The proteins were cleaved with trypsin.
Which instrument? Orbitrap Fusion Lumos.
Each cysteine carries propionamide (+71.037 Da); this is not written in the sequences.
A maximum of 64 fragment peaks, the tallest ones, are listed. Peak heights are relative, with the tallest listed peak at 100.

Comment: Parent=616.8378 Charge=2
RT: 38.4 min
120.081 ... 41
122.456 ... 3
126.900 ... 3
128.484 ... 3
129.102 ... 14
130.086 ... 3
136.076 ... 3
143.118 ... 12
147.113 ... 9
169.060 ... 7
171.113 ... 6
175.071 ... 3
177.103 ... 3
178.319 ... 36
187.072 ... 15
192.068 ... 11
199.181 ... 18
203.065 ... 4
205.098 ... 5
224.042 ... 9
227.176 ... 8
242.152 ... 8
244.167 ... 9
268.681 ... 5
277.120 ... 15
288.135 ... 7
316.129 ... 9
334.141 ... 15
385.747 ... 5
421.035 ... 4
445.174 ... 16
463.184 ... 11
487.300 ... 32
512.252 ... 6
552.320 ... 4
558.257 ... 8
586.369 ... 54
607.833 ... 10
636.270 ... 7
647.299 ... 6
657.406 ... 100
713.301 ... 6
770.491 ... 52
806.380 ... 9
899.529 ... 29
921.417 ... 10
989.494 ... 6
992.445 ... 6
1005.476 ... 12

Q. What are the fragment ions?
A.
ion	m/z
immonium F	120.08
y1-18	129.10
y1-17	130.09
int(AV-28)	143.12
y1	147.11
b2-18	169.06
int(AV)	171.11
int(GF-28)	177.10
b2	187.07
int(GF)	205.10
y2	244.17
int(FE)	277.12
b3-18	316.13
b3	334.14
y7^2+	385.75
b4-18	445.17
b4	463.18
y4	487.30
y10^2+	552.32
b5-18	558.26
y5	586.37
parent-18^2+	607.83
b6	647.30
y6	657.41
y7	770.49
y8	899.53

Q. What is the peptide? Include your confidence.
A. EGFELAVSRPK
Confidence in the match: 0.99

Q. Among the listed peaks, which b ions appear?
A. b2, b3, b4 and b6.

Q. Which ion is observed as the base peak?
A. m/z 657.406 is due to y6, that is, the last 6 residues (AVSRPK), charge 1+.

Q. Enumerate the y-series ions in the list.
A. y1, y2, y4, y5, y6, y7, y8 and y10.